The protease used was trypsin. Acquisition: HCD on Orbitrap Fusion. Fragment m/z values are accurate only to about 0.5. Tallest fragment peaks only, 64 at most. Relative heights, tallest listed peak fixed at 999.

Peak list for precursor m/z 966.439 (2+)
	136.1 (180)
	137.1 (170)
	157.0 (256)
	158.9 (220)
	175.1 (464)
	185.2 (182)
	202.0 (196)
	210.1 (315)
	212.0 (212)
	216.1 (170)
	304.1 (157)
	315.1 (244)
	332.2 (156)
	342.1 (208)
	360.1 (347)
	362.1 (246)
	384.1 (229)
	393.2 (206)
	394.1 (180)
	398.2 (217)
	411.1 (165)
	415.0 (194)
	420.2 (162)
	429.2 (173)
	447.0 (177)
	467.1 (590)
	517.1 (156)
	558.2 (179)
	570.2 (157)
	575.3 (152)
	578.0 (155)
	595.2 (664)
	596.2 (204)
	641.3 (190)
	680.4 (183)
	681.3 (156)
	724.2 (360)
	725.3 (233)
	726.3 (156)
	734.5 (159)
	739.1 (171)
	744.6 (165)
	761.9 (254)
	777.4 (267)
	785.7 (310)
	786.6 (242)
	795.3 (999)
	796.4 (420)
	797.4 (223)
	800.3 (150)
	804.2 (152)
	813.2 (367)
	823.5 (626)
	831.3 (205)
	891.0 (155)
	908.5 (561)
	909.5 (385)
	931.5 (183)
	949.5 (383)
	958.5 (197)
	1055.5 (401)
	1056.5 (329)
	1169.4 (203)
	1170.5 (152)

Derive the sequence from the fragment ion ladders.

A precursor at m/z 966.439 with charge 2+ means a neutral mass of 1930.863 Da.

Beginning at water plus a proton (19.018), read the y ions from the C-terminus:
y1 175.1: +156.1 = R
y2 304.1: +129.0 = E
y3 467.1: +163.0 = Y
y4 595.2: +128.1 = K/Q
y5 724.2: +129.0 = E
y6 795.3: +71.1 = A
y7 908.5: +113.2 = L/I
y8 1055.5: +147.0 = F
y9 1169.4: +113.9 = N
Gap from the last y ion to MH+: 762.5 = a stretch of undetermined residues

b series (read from the N-terminus; start 1.007, a proton):
b2 158.9: +157.9 = possibly A + S, or G + T (order not shown)
b4 360.1: +201.2 = possibly N + S (order not shown)
b5 447.0: +86.9 = S
b6 575.3: +128.3 = K/Q

Joining the ladders at b 575.3 and y 1169.4: 188.2 = possibly G + M, or S + T (order not shown)

From these steps alone: [gap 157.9][gap 201.2]S(K/Q)[gap 188.2]NFLAE(K/Q)YER. Any L could be I.

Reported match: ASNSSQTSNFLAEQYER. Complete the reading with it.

AS accounts for the 157.9 gap (calc. 158.069).
NS accounts for the 201.2 gap (calc. 201.075).
TS accounts for the 188.2 gap (calc. 188.080).
Total: 1930.866 Da calculated, 1930.863 Da from the precursor.

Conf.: very strong
Annotation:
m/z 136.1: Y immonium
m/z 157.0: y1-18
m/z 158.9: b2
m/z 175.1: y1
m/z 304.1: y2
m/z 342.1: b4-18
m/z 360.1: b4
m/z 447.0: b5
m/z 467.1: y3
m/z 558.2: b6-17
m/z 575.3: b6
m/z 595.2: y4
m/z 596.2: y4 M+1
m/z 724.2: y5
m/z 795.3: y6
m/z 796.4: y6 M+1
m/z 908.5: y7
m/z 909.5: y7 M+1
m/z 1055.5: y8
m/z 1056.5: y8 M+1
m/z 1169.4: y9
m/z 1170.5: y9 M+1